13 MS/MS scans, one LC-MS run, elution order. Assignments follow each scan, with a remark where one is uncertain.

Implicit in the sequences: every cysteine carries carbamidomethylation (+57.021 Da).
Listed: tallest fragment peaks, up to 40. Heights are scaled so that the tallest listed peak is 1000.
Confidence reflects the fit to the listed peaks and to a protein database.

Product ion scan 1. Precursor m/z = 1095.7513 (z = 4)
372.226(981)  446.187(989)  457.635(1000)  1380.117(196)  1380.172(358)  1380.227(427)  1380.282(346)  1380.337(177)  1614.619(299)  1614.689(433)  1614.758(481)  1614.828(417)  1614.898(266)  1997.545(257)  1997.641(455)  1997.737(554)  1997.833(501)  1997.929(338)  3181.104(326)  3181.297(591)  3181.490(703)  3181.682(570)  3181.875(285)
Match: no peptide assigned

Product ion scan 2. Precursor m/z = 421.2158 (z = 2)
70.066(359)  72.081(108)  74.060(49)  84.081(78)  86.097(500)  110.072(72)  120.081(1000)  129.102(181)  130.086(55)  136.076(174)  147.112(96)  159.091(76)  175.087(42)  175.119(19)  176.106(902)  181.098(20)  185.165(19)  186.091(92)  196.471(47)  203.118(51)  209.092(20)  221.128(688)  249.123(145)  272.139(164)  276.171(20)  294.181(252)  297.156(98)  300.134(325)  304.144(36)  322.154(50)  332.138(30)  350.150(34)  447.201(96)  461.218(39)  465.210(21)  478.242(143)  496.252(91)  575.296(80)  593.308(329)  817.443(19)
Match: unassigned

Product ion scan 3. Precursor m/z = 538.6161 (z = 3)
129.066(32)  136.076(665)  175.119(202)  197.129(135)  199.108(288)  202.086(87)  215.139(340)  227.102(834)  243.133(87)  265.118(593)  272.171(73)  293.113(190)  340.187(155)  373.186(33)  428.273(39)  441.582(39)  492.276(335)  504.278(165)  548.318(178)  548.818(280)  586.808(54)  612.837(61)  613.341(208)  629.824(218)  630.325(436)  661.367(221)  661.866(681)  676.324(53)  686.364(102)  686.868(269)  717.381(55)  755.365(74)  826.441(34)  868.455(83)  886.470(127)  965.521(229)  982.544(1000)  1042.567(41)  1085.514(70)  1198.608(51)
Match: no reliable match

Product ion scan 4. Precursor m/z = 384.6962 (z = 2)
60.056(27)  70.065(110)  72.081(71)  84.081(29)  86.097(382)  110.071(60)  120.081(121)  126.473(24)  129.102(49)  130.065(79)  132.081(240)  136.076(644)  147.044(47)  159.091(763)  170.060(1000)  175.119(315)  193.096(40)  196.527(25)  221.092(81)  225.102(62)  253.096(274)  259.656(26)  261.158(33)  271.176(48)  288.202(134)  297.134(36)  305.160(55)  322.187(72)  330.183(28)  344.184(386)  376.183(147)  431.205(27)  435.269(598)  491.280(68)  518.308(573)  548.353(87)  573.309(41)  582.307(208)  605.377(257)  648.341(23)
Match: no confident match

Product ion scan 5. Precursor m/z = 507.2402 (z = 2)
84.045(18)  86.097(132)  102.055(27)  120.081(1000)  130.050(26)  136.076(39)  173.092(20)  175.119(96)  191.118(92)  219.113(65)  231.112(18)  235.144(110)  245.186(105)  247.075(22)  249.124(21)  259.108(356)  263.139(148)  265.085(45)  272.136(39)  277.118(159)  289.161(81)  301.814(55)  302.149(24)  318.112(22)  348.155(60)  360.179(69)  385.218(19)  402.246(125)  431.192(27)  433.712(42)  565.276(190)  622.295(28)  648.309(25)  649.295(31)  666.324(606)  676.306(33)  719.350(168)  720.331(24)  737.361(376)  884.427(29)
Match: unknown

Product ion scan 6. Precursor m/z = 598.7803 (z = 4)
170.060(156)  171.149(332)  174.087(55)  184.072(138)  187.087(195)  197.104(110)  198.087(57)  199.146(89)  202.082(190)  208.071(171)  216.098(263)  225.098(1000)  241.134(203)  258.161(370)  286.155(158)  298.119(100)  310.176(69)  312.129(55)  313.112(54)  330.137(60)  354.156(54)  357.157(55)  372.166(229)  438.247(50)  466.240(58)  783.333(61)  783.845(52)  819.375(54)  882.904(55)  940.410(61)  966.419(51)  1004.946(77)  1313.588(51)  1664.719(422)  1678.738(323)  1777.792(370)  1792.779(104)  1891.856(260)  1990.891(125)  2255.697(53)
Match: unidentified

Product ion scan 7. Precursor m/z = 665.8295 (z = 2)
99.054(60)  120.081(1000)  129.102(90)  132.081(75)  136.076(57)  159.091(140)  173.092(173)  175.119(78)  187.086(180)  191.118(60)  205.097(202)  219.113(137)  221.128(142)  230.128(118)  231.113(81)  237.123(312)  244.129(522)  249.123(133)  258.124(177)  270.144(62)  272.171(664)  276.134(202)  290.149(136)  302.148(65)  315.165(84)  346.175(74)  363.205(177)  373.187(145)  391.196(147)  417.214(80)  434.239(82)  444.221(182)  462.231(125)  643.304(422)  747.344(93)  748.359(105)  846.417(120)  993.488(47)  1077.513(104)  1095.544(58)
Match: not identified

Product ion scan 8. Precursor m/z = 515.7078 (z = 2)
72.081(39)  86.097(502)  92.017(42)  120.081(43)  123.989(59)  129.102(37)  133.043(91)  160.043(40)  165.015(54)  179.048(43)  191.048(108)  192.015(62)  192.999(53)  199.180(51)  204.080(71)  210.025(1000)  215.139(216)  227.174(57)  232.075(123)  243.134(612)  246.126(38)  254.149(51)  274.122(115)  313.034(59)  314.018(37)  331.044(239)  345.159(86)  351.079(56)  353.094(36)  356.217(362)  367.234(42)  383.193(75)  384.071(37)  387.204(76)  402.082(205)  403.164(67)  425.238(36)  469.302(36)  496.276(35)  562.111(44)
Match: no reliable match

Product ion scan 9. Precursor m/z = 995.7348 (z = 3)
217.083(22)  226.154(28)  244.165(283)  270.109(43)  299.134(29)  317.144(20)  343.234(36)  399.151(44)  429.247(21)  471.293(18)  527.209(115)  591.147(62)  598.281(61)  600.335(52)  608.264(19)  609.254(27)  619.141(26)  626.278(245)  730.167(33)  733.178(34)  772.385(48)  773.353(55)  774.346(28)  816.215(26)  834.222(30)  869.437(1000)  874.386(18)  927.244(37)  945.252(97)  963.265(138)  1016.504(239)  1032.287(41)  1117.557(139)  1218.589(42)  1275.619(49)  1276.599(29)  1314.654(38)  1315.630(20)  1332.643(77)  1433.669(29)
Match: no confident match

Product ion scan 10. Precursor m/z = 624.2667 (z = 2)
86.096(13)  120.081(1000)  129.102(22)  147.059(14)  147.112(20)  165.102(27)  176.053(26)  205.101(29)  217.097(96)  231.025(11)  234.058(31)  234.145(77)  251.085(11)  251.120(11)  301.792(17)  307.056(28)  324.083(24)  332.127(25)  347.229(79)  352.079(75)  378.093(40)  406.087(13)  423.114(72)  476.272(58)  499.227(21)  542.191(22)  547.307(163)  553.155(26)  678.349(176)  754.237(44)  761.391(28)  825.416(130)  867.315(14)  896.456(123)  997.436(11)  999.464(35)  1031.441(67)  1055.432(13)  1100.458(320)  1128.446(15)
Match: unassigned

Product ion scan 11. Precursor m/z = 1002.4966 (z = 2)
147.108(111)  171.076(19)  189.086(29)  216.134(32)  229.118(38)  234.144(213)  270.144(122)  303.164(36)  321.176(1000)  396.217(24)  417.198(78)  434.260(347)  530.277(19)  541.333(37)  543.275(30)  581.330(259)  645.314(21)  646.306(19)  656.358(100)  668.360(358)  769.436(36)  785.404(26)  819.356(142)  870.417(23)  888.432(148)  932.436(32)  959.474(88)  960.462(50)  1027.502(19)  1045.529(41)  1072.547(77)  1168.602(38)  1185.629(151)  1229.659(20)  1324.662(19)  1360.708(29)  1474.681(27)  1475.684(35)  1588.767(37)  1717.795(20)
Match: none found

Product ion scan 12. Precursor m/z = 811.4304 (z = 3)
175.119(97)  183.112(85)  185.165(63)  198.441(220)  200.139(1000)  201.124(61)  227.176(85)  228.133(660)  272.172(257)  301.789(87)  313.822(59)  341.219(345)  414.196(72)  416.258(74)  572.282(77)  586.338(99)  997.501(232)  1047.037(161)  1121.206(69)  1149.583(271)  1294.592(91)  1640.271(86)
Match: no confident match

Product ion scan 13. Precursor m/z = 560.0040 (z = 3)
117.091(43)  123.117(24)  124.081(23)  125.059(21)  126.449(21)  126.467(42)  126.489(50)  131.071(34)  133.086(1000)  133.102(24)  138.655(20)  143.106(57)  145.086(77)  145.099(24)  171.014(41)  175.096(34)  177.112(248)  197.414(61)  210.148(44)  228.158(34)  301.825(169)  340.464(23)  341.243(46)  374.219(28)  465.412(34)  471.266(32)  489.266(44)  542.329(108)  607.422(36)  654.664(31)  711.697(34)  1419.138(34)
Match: AAIPLALKGQDILGAAR (prob. 0.55); or something else (prob. 0.45)
Ion assignments:
117.091(43)(?)  123.117(24)(?)  124.081(23)(?)  125.059(21)(?)  126.449(21)(?)  126.467(42)(?)  126.489(50)(?)  131.071(34)(?)  133.086(1000)(?)  133.102(24)(?)  138.655(20)(?)  143.106(57)(?)  145.086(77)(?)  145.099(24)(?)  171.014(41)(?)  175.096(34)(?)  177.112(248)(?)  197.414(61)(?)  210.148(44)(?)  228.158(34)(?)  301.825(169)(?)  340.464(23)(?)  341.243(46)(?)  374.219(28)(y4)  465.412(34)(?)  471.266(32)(?)  489.266(44)(?)  542.329(108)(?)  607.422(36)(?)  654.664(31)(?)  711.697(34)(?)  1419.138(34)(?)

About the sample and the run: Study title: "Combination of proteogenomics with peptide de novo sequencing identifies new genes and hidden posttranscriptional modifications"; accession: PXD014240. Source species: Sordaria macrospora. Experimental condition: strain: R19027 (wild type); genotype: wild type; genome: PRJNA391581; material: mycelium; time: 7 days; medium: BMM liquid medium; method: trypsin digestion, pH 8. Peptides were generated by digestion with trypsin.